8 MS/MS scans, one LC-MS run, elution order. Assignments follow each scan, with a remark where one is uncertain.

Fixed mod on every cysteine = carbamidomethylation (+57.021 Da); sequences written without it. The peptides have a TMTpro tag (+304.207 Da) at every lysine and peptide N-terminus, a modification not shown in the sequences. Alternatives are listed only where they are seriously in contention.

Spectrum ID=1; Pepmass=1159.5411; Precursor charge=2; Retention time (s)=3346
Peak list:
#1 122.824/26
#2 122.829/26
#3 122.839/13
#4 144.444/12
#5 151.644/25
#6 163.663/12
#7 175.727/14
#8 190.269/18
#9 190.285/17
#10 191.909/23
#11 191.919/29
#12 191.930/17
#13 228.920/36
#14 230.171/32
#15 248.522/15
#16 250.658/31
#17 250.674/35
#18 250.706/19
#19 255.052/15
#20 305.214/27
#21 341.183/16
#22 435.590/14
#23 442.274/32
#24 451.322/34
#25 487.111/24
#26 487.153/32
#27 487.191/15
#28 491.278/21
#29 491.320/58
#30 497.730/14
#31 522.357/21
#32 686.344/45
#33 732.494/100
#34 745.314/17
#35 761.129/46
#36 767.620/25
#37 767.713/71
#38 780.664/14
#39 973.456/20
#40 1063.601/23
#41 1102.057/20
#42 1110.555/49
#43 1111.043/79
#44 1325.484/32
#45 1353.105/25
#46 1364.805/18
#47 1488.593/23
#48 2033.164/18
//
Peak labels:
451.322 y1+ +K
522.357 y2+ +A
732.494 y4+ +PL
1063.601 y7+ +SED
442.274 b1+ +H
686.344 b3+ +ED
1325.484 b9-NH3+
1488.593 b11-H3PO4+
1110.555 precursor-H3PO4++
305.214 cleaved tag
Peptide candidates: {"HEDGT(ph)Q(deam)SDSEDPLAK": "40%", "HEDGTQS(ph)DSEDPLAK isolated at M+1": "20%", "HEDGT(ph)QSDSEDPLAK isolated at M+1": "20%"}

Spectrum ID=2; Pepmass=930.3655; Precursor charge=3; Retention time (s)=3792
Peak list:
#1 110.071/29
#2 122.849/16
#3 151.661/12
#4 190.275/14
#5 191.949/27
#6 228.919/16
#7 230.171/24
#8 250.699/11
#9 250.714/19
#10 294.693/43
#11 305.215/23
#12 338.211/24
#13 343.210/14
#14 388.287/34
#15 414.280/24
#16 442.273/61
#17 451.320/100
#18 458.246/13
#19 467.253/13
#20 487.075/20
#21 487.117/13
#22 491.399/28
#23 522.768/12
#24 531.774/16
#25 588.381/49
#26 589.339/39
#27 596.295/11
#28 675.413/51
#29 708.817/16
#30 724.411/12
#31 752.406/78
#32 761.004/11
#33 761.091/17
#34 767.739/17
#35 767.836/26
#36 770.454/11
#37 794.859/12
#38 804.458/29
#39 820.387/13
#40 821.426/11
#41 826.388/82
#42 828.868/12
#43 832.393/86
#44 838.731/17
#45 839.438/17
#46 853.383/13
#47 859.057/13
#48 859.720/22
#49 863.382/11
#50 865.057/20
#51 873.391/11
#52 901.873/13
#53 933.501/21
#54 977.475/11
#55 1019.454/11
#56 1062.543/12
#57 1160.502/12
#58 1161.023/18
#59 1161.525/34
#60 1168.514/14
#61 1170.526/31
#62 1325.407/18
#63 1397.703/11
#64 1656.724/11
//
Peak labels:
451.320 y1+ +K
588.381 y2+ +H
294.693 y2++
675.413 y3+ +S
338.211 y3++
804.458 y4+ +E
933.501 y5+ +E
467.253 y5++
1062.543 y6+ +E
531.774 y6++
596.295 y7++ +E
442.273 b1+ +H
589.339 b2+ +F
752.406 b3+ +Y
839.438 b4+ +S
458.246 y5-H2O++
522.768 y6-H2O++
821.426 b4-H2O+
414.280 a1+
724.411 a3+
110.071 immonium H
305.215 cleaved tag
Peptide candidates: {"HFYSS(ph)S(ph)ES(ph)EEEEESHK": "80%", "HFYS(ph)S(ph)S(ph)ESEEEEESHK": "5%"}
Positional isomers that this scan does not fully resolve.

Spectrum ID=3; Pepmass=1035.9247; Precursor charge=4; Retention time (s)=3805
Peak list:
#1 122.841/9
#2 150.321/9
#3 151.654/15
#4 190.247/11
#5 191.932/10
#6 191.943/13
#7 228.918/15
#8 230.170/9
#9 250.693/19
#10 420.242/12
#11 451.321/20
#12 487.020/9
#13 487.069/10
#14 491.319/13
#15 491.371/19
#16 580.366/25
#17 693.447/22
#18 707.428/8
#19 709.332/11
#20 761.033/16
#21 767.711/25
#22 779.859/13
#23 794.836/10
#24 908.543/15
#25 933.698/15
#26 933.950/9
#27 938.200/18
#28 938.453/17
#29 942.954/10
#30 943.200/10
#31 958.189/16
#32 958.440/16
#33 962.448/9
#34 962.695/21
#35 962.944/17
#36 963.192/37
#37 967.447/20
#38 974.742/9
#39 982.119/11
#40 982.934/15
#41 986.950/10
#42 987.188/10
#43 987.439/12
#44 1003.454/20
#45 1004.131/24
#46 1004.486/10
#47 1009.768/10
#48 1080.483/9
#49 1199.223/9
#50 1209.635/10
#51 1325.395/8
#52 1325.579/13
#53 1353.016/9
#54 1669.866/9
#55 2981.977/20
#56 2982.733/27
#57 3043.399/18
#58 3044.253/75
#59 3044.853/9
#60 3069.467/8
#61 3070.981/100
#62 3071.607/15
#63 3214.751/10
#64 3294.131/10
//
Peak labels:
451.321 y1+ +K
580.366 y2+ +E
693.447 y3+ +L
908.543 y5+ +SQ
1209.635 y8+ +ADD
420.242 b1+ +D
709.332 b4+ +SSD
Peptide candidates: {"DSSDS(ph)GVRS(ph)NES(ph)S(ph)PNHSLHNEAADDSQLEK": "15%", "DSSDS(ph)GVRS(ph)NESS(ph)PNHS(ph)LHNEAADDSQLEK": "10%", "DSSDS(ph)GVRSNES(ph)S(ph)PNHS(ph)LHNEAADDSQLEK": "10%", "DSSDSGVRS(ph)NES(ph)S(ph)PNHS(ph)LHNEAADDSQLEK": "5%"}
Positional isomers that this scan does not fully resolve.

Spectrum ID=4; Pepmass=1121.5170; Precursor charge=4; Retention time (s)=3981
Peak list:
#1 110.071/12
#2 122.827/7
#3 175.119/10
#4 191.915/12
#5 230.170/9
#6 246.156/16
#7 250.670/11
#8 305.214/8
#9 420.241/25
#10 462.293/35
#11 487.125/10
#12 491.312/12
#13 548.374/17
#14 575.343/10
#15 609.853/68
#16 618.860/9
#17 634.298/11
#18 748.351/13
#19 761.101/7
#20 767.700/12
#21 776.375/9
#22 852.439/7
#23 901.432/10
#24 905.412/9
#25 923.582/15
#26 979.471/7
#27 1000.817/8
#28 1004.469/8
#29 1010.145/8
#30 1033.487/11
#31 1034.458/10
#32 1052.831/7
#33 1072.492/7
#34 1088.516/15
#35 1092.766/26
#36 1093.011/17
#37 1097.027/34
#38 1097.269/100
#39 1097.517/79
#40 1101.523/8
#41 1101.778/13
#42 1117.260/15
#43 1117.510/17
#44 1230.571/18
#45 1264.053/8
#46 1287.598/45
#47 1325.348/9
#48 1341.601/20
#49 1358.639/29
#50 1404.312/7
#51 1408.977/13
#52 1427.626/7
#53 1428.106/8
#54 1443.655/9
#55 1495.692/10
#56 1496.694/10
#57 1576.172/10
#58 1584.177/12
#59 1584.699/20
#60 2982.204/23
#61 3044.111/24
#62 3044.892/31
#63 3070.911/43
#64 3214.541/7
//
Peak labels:
175.119 y1+ +R
246.156 y2+ +A
634.298 y6+
776.375 y8+ +AA
905.412 y9+ +E
1034.458 y10+ +E
1230.571 y12+ +PV
1287.598 y13+ +G
1358.639 y14+ +A
1495.692 y15+ +H
748.351 y15++
1341.601 y26++
1427.626 y28++ +GN(deam)
420.241 b1+ +D
923.582 b3+ +AK
462.293 b3++
575.343 b5++ +PE
618.860 b6++ +S
901.432 b11++
979.471 b13++ +GV
1117.510 b26+++
609.853 b6-H2O++
852.439 b11-H3PO4++
1097.027 precursor-H3PO4++++
1117.260 precursor-NH3++++
110.071 immonium H
305.214 cleaved tag
1097.269 precursor-H3PO4++++ isotope
1097.517 precursor-H3PO4++++ 2nd isotope
1496.694 y15+ isotope
Peptide candidates: {"DAKPESPS(ph)EGN(deam)GVNSSENQNQEHAGPVEEAAGAMEAR": "85%"}

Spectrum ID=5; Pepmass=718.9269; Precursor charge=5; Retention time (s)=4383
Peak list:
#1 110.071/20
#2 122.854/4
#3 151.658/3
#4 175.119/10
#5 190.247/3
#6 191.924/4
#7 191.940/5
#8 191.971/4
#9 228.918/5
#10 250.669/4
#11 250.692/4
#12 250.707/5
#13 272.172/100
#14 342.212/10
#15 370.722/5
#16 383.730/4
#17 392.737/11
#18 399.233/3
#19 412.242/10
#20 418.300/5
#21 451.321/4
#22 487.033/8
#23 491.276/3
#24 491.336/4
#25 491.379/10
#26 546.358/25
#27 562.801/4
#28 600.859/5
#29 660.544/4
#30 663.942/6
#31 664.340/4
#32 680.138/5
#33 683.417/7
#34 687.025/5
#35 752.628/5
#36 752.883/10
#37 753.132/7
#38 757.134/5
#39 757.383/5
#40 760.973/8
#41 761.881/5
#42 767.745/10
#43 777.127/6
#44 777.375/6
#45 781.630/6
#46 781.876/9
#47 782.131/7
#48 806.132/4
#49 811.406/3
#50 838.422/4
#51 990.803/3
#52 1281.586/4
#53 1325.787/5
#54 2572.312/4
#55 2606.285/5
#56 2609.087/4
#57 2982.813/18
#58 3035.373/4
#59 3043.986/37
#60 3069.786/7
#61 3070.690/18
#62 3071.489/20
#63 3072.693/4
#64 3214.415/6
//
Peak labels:
175.119 y1+ +R
272.172 y2+ +P
418.300 b1+ +L
546.358 b2+ +Q
683.417 b3+ +H
342.212 b3++
383.730 b4-H3PO4++
412.242 b5-H3PO4++
110.071 immonium H
Peptide candidates: {"LQHT(ph)GPADDGATRS(ph)PS(ph)IDS(ph)IQKDPR": "50%", "LQHT(ph)GPADDGAT(ph)RS(ph)PSIDS(ph)IQKDPR": "15%", "LQHT(ph)GPADDGAT(ph)RS(ph)PS(ph)IDSIQKDPR": "15%", "LQHT(ph)GPADDGAT(ph)RSPS(ph)IDS(ph)IQKDPR": "5%"}
Positional isomers that this scan does not fully resolve.

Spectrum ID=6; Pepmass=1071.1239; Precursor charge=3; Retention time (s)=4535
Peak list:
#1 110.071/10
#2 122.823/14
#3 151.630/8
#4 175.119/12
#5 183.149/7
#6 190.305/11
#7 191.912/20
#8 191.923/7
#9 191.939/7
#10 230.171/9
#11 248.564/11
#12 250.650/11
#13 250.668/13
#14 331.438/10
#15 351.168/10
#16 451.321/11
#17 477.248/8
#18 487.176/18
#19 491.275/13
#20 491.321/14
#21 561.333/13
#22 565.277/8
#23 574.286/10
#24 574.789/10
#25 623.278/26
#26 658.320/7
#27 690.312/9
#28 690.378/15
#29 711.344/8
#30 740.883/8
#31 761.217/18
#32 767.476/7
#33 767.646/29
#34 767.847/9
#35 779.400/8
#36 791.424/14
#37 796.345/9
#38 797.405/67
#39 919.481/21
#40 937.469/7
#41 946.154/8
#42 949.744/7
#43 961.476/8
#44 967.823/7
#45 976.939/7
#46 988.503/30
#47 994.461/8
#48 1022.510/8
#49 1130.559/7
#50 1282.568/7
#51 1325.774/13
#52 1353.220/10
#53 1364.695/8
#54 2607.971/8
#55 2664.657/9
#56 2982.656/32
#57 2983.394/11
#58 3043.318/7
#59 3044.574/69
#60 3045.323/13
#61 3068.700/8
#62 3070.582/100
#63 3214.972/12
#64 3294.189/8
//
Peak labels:
175.119 y1+ +R
797.405 y6+
623.278 y10++
561.333 b2+ +QQ
690.378 b3+ +E
791.424 b4+ +T
919.481 b5+ +Q
574.286 y10-H3PO4++
988.503 b6-H3PO4+
110.071 immonium H
574.789 y10-H3PO4++ isotope
Peptide candidates: {"QQETQS(ph)PTM(ox)SPLAS(ph)PPSS(ph)PPHYQR": "45%", "QQETQS(ph)PTM(ox)S(ph)PLASPPSS(ph)PPHYQR": "20%", "QQETQSPTM(ox)S(ph)PLAS(ph)PPSS(ph)PPHYQR": "10%"}
Positional isomers that this scan does not fully resolve.

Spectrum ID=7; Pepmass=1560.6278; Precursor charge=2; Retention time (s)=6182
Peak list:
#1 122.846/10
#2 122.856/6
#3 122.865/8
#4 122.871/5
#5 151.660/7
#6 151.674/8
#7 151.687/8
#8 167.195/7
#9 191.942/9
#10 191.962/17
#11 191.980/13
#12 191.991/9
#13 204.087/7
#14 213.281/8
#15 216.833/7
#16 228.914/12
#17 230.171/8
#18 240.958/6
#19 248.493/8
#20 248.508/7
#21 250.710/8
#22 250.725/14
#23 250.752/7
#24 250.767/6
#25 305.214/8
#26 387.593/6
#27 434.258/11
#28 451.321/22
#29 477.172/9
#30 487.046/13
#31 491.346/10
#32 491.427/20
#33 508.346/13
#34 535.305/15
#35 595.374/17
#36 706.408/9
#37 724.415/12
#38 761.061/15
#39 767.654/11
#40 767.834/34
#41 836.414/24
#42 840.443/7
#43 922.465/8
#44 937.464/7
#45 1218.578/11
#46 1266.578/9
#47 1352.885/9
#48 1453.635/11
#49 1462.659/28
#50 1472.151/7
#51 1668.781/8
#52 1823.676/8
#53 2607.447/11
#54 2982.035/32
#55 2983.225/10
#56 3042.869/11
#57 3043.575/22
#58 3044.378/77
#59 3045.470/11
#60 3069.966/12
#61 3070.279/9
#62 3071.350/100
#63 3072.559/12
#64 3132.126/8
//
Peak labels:
451.321 y1+ +K
508.346 y2+ +G
595.374 y3+ +S
724.415 y4+ +E
1218.578 y8+
434.258 b1+ +E
535.305 b2+ +T
836.414 b4+ +WD
937.464 b5+ +T
1266.578 b8+ +AEE
706.408 y4-H2O+
305.214 cleaved tag
Peptide candidates: {"ETWDTAEEDS(ph)GT(ph)DSEYDESGK isolated at M+1": "85%", "ETWDTAEEDS(ph)GTDS(ph)EYDESGK isolated at M+1": "5%"}
Positional isomers that this scan does not fully resolve.

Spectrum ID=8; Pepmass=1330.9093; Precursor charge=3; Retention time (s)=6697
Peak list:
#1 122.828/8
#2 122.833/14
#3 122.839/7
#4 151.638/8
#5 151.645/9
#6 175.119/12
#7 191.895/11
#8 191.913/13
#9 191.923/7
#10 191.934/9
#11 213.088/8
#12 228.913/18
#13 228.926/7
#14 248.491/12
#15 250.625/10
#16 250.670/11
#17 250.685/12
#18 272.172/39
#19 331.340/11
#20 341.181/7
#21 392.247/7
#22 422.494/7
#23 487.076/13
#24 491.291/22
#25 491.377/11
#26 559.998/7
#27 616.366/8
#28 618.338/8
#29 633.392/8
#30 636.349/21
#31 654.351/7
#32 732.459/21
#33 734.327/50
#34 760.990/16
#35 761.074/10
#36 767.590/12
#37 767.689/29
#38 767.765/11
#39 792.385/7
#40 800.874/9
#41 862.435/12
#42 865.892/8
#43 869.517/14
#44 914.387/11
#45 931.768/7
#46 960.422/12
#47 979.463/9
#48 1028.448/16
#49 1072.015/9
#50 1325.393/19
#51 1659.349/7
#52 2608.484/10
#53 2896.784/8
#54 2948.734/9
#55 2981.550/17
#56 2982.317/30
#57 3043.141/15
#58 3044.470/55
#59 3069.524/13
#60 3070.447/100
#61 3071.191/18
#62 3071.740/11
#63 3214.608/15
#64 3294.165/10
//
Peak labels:
175.119 y1+ +R
272.172 y2+ +P
734.327 y6+
960.422 y8+ +PE
392.247 b1+ +S
633.392 b3+ +QL
732.459 b4+ +V
869.517 b5+ +H
914.387 b13++
636.349 y6-H3PO4+
862.435 y8-H3PO4+
616.366 b3-NH3+
800.874 b12-H3PO4++
Peptide candidates: {"SQLVHGCS(ph)QDSDELNPGGLGSAGGVGS(ph)PEPPTS(ph)PR": "40%", "SQLVHGCSQDS(ph)DELNPGGLGSAGGVGS(ph)PEPPTS(ph)PR": "35%"}
Positional isomers that this scan does not fully resolve.

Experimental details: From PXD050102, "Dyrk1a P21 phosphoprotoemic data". The analysed material came from Mus musculus. Sample conditions: material: whole brain; time: postnatal day 21; extract: phosphopeptide immunoaffinity enrichment. The digestion used trypsin. Mass spectrometer: Orbitrap Fusion. Fragmentation method: HCD.